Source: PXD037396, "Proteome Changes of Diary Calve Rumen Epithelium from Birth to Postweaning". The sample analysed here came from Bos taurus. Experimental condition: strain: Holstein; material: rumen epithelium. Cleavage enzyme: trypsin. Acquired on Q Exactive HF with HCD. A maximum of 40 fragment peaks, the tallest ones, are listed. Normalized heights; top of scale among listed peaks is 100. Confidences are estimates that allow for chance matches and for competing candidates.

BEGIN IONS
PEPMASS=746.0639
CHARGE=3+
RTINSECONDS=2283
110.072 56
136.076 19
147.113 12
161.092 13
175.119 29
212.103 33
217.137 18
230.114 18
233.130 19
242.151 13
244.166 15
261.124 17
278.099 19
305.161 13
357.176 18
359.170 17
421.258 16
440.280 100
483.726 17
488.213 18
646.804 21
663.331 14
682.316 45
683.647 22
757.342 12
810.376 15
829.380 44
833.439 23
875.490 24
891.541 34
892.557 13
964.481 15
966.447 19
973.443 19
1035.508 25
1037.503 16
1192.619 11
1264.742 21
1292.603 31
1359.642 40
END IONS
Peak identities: no ion series assigned
Possible identities: unidentified
Measured neutral mass: 2235.170 Da